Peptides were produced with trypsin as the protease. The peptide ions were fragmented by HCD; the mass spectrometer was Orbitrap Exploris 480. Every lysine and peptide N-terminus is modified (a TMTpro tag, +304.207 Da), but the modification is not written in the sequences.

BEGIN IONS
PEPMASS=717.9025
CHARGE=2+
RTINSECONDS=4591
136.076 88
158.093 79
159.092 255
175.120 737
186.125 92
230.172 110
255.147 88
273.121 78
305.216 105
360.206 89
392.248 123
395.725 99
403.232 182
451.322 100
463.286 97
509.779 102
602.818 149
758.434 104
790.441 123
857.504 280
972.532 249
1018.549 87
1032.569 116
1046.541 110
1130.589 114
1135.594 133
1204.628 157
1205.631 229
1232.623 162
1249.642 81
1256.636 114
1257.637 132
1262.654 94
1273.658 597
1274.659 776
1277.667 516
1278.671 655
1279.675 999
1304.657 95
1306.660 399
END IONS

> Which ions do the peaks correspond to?
- y1, 175.120
- y3, 403.232
- b1, 392.248
- b5, 790.441
- b7, 1032.569
- tag ion, 305.216
- b2, 463.286
- y1-NH3, 158.093
- y2-NH3, 273.121

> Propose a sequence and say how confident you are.
SAQQALELDR
Probability correct: 0.99

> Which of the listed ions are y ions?
y1 and y3.

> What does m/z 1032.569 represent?
The signal at m/z 1032.569 is annotated b7: the first 7 residues (SAQQALE), charge 1+.

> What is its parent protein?
Spliceosome associated factor 3, U4/U6 recycling protein (Sart3, Q9JLI8), residues 758 to 767.